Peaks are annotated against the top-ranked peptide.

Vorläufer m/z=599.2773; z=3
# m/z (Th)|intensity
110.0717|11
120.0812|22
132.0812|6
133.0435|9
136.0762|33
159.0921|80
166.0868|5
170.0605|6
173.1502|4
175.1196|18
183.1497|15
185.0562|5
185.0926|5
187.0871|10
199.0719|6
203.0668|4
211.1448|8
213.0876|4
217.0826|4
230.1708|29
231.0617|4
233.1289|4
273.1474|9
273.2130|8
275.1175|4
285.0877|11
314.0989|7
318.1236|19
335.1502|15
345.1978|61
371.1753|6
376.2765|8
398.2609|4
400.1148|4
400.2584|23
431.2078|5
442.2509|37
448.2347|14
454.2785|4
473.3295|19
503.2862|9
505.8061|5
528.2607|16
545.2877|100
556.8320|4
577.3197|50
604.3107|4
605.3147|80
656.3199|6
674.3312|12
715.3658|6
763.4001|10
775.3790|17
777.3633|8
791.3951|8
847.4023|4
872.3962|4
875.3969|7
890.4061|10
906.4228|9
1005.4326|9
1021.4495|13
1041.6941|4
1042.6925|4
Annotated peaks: {"y4+": 545.29, "b3+": 605.31, "Imm-W": 159.09, "b1+": 345.20, "a3+": 577.32, "b2+": 442.25, "Imm-Y": 136.08, "tag ion": 230.17, "y2-NH3+": 318.12, "y1+": 175.12, "y6+": 775.38, "y4-NH3+": 528.26, "y2+": 335.15, "PL-CO internal": 183.15, "y3+": 448.23, "b6+": 1021.45, "y5+": 674.33, "y7+": 890.41, "a4+": 763.40, "b5+": 906.42, "y8+": 1005.43, "Imm-C(cam)": 133.04, "y4++": 273.15, "b4+": 791.40, "PL internal": 211.14, "PLC[Carbamidomethyl] internal": 371.18, "DT-H2O internal": 199.07, "y5-H2O+": 656.32, "y3-NH3+": 431.21, "DT internal": 217.08, "y7-H2O+": 872.40, "N[Deamidated]D-CO internal": 203.07, "N[Deamidated]D internal": 231.06}
Assignment: [TMT6plex]-DPYWN[Deamidated]DTEPLC[Carbamidomethyl]R [0.99]
Modifications: a TMT 6/10/11-plex tag on the N-terminus, deamidation on N5 and carbamidomethylation on C11
Mass error: +0.8 ppm
Explained intensity: 76%

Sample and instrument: The biological material was derived from Mus musculus. The study examines signaling changes underlying beta-cell dysfunction in obese diabetic db/db mice and their recovery toward a normal phenotype when moved from a hyperglycemic to a euglycemic environment. Pancreatic islets from db/db and wild-type mice were profiled by TMT-based quantitative phosphoproteomics and sialylated N-glycopeptide proteomics. The sample: strain: C57BL/6J; material: pancreatic islets.